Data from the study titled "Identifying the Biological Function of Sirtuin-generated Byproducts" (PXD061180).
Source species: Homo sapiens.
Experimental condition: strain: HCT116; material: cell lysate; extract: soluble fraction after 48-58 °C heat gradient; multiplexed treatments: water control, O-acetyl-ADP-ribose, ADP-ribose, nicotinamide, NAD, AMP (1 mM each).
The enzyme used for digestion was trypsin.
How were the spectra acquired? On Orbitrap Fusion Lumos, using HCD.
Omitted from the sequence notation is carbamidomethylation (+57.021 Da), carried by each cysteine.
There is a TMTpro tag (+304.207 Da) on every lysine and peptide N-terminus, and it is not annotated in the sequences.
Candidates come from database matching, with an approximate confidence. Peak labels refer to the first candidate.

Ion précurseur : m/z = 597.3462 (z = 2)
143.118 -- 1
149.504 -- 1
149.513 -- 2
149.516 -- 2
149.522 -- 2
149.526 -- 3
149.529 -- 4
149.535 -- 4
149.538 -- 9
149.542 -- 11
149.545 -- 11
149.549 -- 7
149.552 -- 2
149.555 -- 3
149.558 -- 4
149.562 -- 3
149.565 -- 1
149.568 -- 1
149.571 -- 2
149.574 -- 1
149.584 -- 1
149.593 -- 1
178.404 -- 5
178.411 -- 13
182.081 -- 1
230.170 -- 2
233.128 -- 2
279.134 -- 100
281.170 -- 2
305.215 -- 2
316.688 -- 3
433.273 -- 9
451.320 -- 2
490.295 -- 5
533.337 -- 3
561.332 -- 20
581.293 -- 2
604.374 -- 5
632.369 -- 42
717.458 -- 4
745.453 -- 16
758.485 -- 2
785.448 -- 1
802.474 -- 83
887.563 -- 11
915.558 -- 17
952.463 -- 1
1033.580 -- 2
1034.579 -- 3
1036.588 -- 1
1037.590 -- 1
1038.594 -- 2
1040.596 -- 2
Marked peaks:
182.081 → y1 +Y
279.134 → y2 +P
433.273 → b1 +Q
490.295 → b2 +G
561.332 → b3 +A
632.369 → b4 +A
745.453 → b5 +I
802.474 → b6 +G
915.558 → b7 +I
785.448 → b6-NH3
533.337 → a3
604.374 → a4
717.458 → a5
887.563 → a7
305.215 → tag ion
Assignment: QGAAIGIPY
P(correct): 0.99
Theoretical neutral mass: 1192.6777 Da
Species: Homo sapiens
Neutral mass: 1192.678 Da
Specificity: one end was not made by the enzyme